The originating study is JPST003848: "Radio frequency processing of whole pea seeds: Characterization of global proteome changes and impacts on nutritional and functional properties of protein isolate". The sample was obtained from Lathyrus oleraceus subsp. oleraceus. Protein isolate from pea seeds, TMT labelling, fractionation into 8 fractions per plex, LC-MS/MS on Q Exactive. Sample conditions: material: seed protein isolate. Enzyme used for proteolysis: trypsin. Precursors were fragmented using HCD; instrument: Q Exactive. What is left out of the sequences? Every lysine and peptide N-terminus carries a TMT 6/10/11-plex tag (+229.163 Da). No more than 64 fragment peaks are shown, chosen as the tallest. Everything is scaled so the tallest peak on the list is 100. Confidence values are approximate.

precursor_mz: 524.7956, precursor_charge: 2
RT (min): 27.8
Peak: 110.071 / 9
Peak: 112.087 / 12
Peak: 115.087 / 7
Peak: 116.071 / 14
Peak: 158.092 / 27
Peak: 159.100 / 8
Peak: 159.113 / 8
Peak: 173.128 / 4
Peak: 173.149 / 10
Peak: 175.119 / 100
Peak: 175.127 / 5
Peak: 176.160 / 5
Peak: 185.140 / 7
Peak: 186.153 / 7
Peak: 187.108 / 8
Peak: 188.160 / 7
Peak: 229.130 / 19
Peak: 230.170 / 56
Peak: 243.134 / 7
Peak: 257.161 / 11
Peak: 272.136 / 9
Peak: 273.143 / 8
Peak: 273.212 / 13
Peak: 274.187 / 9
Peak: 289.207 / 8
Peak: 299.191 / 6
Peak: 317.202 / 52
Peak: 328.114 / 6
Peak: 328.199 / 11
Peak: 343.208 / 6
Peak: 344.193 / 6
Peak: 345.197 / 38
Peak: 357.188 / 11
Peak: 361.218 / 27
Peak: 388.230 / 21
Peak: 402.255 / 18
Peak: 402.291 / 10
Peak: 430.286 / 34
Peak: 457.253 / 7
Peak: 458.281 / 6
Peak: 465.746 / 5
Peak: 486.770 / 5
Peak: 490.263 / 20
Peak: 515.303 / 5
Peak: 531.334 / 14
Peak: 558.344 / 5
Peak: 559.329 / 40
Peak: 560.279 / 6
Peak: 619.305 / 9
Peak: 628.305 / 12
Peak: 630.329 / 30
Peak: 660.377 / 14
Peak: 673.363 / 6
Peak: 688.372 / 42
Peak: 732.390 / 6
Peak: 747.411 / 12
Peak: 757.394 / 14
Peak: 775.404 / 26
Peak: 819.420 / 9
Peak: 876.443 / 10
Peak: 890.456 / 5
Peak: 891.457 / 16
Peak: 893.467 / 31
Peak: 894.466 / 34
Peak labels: 175.119 y(1), 274.187 y(2), 361.218 y(3), 490.263 y(4), 619.305 y(5), 732.390 y(6), 317.202 b(1), 430.286 b(2), 559.329 b(3), 688.372 b(4), 775.404 b(5), 158.092 y(1)-NH3, 257.161 y(2)-NH3, 343.208 y(3)-H2O, 344.193 y(3)-NH3, 757.394 b(5)-H2O, 289.207 a(1), 402.291 a(2), 531.334 a(3), 660.377 a(4), 747.411 a(5), 159.113 internal SV-CO, 187.108 internal SV, 243.134 internal IE, 112.087 immonium R-NH3, 230.170 tag ion
Hits:
- SIEESVR (0.99)
PTMs: only the fixed ones | Formula: C41[13C]4H78N11[15N]O16 | Explained intensity: 57% | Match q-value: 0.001 | Neutral mass: 1047.577 Da